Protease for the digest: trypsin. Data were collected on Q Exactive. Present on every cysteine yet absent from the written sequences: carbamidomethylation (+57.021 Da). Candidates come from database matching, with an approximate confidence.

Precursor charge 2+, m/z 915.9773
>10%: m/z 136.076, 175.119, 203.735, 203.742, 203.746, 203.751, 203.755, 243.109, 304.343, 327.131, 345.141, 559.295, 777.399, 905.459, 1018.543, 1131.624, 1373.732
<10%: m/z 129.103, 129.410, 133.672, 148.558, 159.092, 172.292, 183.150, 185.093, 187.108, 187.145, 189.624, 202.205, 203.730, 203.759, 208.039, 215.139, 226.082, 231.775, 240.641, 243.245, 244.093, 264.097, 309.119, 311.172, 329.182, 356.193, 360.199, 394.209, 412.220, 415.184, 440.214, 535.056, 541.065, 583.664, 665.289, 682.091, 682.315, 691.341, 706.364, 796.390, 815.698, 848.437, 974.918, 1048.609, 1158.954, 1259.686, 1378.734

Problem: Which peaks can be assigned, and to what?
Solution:
m/z 175.119: y1
m/z 360.199: y3
m/z 559.295: y6
m/z 706.364: y7
m/z 777.399: y8
m/z 848.437: y9
m/z 905.459: y10
m/z 1018.543: y11
m/z 1131.624: y12
m/z 1259.686: y13
m/z 1373.732: y14
m/z 244.093: b2
m/z 345.141: b3
m/z 226.082: b2-18
m/z 327.131: b3-18
m/z 440.214: b4-18
m/z 682.315: b6-18
m/z 796.390: b7-17
m/z 187.145: int. TI-28
m/z 215.139: int. TI
m/z 243.109: int. NQ
m/z 311.172: int. NTI-18
m/z 329.182: int. NTI
m/z 356.193: int. INQ

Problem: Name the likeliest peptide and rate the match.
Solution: {"ENTINQLIGAAFGAAGQR": "99%"}

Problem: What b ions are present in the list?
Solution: b2 and b3.

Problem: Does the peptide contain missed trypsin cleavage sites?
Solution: Zero missed sites.

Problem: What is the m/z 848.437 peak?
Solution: m/z 848.437 is labelled y9, which refers to the last 9 residues (AAFGAAGQR), charge 1+.